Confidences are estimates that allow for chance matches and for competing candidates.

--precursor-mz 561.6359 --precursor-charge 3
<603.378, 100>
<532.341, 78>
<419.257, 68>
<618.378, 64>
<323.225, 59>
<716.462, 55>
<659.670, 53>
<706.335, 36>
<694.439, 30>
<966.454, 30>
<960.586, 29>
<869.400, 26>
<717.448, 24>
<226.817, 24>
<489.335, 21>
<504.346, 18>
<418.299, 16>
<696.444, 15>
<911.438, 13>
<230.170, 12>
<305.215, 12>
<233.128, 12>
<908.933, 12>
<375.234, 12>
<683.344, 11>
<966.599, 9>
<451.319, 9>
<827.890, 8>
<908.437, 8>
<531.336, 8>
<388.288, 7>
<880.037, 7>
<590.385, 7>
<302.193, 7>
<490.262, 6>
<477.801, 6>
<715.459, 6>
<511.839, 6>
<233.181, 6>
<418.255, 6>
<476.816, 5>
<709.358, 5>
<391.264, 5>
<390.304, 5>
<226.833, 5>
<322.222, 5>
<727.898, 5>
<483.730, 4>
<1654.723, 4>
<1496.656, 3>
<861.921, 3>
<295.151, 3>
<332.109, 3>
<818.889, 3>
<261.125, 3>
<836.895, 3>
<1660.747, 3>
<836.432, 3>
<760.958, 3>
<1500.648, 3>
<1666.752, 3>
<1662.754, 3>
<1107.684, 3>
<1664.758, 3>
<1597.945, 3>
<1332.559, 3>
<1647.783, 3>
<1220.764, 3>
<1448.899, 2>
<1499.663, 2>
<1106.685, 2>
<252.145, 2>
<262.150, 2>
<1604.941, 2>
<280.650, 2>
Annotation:
262.150	y2
375.234	y3
490.262	y4
706.335	y6
869.400	y7
966.454	y8
483.730	y8^2
418.299	b1
489.335	b2
618.378	b3
717.448	b4
390.304	a1
590.385	a3
332.109	SED internal
305.215	whole tag
Assignment: [TMTpro]-IAEVPYSEDLSR
Estimated confidence: very strong, 99%
Theoretical neutral mass: 1681.8848 Da; Mass error: +0.7 ppm; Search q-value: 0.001; Taxon: Bdellovibrio bacteriovorus

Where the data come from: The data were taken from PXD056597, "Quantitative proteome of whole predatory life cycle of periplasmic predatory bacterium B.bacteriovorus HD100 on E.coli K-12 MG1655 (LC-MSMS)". Sample from Bdellovibrio bacteriovorus HD100. The sample: strain: HD100 and K-12 MG1655; material: cell pellet; genotype: wild type; medium: Ca/HEPES buffer. Cleaved with trypsin. Measured on Orbitrap Fusion Lumos.